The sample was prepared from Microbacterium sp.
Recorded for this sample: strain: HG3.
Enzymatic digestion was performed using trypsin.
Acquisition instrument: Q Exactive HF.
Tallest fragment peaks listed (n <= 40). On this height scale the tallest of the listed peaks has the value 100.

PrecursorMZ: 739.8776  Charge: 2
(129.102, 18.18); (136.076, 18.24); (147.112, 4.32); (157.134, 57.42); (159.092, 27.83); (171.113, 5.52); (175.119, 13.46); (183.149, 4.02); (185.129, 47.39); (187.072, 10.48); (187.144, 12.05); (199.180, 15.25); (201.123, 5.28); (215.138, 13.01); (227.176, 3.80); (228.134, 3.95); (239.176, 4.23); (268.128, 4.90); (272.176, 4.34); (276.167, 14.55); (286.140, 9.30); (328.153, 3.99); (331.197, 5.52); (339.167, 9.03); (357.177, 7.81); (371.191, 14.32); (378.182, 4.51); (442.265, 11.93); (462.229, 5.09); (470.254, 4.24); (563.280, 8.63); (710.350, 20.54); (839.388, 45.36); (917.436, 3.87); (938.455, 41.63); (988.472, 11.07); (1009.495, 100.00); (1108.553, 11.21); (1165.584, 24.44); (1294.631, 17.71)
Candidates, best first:
1. ALEGVAVEFTGETR (prob. 0.99)
Elemental formula: C64H103N17O23 | Monoisotopic mass: 1477.7413 Da | Precursor error: -0.4 ppm | Backbone bonds with an ion: 11 of 13 | Measured neutral mass: 1477.741 Da
Peak annotations:
| m/z | ion |
|---|---|
| 157.134 | a2 |
| 171.113 | internal-VA |
| 175.119 | y1 |
| 185.129 | b2 |
| 187.072 | internal-EG |
| 228.134 | internal-GVA |
| 268.128 | internal-EGV-H2O |
| 276.167 | y2 |
| 286.140 | internal-EGV |
| 357.177 | internal-EGVA |
| 371.191 | b4 |
| 442.265 | a5 |
| 462.229 | y4 |
| 470.254 | b5 |
| 563.280 | y5 |
| 710.350 | y6 |
| 839.388 | y7 |
| 938.455 | y8 |
| 1009.495 | y9 |
| 1108.553 | y10 |
| 1165.584 | y11 |
| 1294.631 | y12 |